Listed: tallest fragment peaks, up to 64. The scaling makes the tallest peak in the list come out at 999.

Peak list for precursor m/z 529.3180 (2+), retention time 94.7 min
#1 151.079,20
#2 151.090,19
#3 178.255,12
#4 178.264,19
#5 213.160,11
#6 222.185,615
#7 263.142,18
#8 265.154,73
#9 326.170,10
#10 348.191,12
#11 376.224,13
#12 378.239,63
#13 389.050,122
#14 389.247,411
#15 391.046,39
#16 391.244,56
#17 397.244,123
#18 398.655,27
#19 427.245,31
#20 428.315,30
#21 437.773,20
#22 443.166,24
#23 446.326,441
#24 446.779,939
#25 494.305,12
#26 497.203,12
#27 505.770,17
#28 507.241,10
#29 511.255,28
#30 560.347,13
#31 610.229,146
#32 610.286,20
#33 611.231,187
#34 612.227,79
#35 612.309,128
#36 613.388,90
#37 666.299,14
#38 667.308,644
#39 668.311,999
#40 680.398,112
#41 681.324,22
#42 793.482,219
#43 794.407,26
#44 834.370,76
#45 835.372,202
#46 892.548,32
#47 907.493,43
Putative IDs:
1) QEVPIIIVF (prob. 0.70)
Neutral mass: 1056.621 Da
Fragment matches:
265.154	y2
378.239	y3
680.398	b6
793.482	b7
892.548	b8

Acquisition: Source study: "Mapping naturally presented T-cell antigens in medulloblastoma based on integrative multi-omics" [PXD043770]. Species: Homo sapiens. Sample conditions: material: brain tumor tissue; clinical group: medulloblastoma; extract: HLA class I immunoprecipitation (W6/32). No digest: the peptides were measured without adding a protease. Instrument = Orbitrap Fusion Lumos; fragmentation = CID.